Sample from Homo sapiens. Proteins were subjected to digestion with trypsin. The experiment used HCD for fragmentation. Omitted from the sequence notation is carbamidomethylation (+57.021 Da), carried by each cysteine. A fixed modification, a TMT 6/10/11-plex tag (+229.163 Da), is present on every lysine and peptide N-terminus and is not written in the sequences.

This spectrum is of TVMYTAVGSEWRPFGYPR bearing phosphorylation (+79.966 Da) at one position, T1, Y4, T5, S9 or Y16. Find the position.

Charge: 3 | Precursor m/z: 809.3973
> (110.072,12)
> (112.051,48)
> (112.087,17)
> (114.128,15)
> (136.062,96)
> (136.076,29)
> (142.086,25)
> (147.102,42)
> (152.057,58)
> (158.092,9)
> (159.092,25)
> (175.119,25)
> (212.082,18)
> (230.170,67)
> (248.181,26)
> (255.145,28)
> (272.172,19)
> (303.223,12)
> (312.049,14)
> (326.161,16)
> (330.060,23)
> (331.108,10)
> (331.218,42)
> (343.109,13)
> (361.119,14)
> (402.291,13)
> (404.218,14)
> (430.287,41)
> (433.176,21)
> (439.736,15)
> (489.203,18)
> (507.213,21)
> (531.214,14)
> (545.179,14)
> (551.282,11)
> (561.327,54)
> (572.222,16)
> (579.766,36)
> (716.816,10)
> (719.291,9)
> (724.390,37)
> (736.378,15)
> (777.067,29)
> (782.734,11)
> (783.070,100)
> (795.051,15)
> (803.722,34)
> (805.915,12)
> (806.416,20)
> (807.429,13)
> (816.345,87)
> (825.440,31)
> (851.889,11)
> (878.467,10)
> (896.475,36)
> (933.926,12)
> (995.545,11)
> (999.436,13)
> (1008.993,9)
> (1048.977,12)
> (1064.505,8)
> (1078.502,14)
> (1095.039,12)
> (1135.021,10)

The modification is placed on Y16, which gives TVMYTAVGSEWRPFGY(ph)PR. Modification at Y16 explains y4 at 572.222, y8++ at 579.766 and y6 at 816.345; modification at S9 does not. The assignment to Y16 agrees with y8++ at 579.766, y6 at 816.345 and b6 at 896.475, while the assignment to T5 does not. Putting the modification on Y16 matches y8++ at 579.766, b4 at 724.390 and y6 at 816.345; putting it on Y4 does not.

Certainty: very high
Assigned peaks: 816.345 y6, 230.170 whole tag, 561.327 b3, 331.218 b1, 430.287 b2, 724.390 b4, 579.766 y8++, 896.475 b6, 803.722 prec-NH3+++, 825.440 b5, 136.076 Y immonium, 255.145 y2-NH3, 175.119 y1, 159.092 W immonium, 806.416 b12++ iso1, 272.172 y2, 112.087 R-NH3 immonium, 572.222 y4, 545.179 internal PFGY(ph), 807.429 b5-H2O, 402.291 a2, 303.223 a1, 805.915 b12++, 851.889 y14++, 995.545 b7, 878.467 b6-H2O, 719.291 y5, 158.092 y1-NH3